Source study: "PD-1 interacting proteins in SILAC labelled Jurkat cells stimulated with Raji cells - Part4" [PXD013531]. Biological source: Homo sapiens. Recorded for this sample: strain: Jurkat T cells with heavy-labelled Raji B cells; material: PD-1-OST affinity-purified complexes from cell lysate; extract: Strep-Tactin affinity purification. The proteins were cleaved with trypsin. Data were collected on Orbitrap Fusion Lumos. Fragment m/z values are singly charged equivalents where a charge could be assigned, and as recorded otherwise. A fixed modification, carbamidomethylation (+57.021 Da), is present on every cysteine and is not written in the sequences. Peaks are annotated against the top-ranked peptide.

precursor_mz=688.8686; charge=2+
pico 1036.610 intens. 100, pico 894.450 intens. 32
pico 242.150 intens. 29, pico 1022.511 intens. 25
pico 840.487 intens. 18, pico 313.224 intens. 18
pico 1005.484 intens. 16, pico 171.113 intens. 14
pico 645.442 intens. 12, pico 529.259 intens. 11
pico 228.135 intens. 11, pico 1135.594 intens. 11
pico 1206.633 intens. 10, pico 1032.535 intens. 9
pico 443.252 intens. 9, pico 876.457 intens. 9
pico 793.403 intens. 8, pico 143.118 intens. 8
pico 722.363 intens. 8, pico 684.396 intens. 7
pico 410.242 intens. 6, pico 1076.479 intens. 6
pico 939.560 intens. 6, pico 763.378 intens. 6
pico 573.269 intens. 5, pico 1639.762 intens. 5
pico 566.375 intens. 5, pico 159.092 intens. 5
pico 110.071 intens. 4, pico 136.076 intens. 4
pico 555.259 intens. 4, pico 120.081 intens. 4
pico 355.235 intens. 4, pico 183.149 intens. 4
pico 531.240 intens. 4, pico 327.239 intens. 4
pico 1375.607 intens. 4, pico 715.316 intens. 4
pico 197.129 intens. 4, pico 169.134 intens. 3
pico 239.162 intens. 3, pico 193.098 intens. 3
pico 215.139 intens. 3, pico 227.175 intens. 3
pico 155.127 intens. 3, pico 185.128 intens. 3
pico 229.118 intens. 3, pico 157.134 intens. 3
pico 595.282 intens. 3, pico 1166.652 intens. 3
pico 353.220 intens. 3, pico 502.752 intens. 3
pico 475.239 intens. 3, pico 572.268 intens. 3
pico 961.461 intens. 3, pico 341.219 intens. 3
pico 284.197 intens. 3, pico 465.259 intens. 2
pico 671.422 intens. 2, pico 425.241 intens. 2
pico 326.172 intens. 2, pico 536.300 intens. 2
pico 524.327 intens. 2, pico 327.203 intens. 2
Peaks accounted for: {"Imm-F": 120.081, "Imm-Y": 136.076, "a2": 143.118, "y1": 155.127, "b2": 171.113, "b3": 242.150, "a4": 327.239, "b4": 355.235, "y3": 465.259, "y9-H2O 2+": 502.752, "y4": 536.300, "y6": 722.363, "y7": 793.403, "y8": 894.450, "y9-NH3": 1005.484, "y9": 1022.511, "y10": 1135.594, "y11": 1206.633}
First choice: VAALQTAADAFYK[Label:13C(6)15N(2)]
Estimated probability: 99%
PTMs: a heavy SILAC label on K13
Theoretical neutral mass: 1375.7227 Da
Precursor mass error: -0.0 ppm
Share of listed intensity explained: 36%
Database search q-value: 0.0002
Protein match: Vacuolar protein sorting-associated protein 16 homolog (VPS16, Q9H269)
Taxon: Homo sapiens
Precursor neutral mass: 1375.723 Da
Stretches of unproven order: V1-A2, A8-D9, F11-Y12